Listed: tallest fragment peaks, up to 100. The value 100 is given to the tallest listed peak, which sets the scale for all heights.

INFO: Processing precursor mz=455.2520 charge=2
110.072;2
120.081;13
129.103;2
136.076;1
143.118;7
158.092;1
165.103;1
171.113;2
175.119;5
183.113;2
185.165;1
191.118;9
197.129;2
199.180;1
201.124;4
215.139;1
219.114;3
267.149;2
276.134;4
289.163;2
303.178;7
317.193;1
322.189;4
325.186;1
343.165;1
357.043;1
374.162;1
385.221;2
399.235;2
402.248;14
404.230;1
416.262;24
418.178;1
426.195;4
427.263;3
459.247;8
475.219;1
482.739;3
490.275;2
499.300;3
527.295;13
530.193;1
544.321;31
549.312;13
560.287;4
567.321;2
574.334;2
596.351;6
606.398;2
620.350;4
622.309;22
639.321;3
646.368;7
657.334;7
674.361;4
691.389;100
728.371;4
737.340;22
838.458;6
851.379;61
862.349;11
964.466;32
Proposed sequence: AFFQLGAR
Posterior probability: 0.99
Other candidates: n/a
Modifications: none
Molecular formula: C43H64N12O10
Theoretical neutral mass: 908.4868 Da
Intensity explained: 45%
Cleavages seen: 6 of 7
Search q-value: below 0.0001
Observed mass: 908.489 Da
Residues whose order the peaks leave open: G6-A7
Fragment matches:
y1: 175.119
y3: 303.178
y4: 416.262
y5: 544.321
y6: 691.389
y7: 838.458
b2: 219.114
y1-NH3: 158.092
y4-NH3: 399.235
y5-NH3: 527.295
y6-NH3: 674.361
a2: 191.118
int. LG-CO: 143.118
int. LG: 171.113
int. FQ: 276.134
immonium F: 120.081

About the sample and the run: Species in the dataset: Homo sapiens and Toxoplasma gondii RH. Experimental condition: strain: RH AP2XII-1 mAID / AP2XI-2 mAID; material: infected human foreskin fibroblast cells; genotype: AP2XII-1 and AP2XI-2 conditional double knockdown (auxin-inducible degron); treatment: indole-3-acetic acid (AP2 depletion); time: 48 h; medium: DMEM with 10% fetal bovine serum. Digestion protease: trypsin. Analysis was carried out on Q Exactive HF.